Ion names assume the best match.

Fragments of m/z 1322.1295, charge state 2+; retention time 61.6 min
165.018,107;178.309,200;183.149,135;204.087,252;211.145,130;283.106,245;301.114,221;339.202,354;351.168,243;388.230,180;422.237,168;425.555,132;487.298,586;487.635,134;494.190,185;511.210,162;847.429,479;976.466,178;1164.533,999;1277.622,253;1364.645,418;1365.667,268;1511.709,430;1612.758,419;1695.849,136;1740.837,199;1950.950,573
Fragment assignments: no ion series assigned
Candidates: no confident match
Measured neutral mass: 2642.244 Da

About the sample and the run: Metaproteomic survey of the coral holobiont in nine reef-building coral species sampled as apparently healthy colonies or colonies with Stony Coral Tissue Loss Disease (SCTLD), to find molecular traits of disease progression shared across species. The runs here cover six species. Sample conditions: organism: Dichocoenia stokesii; material: coral nubbin (tissue with skeleton). Cleaved with trypsin. These spectra were measured on Orbitrap Fusion Lumos.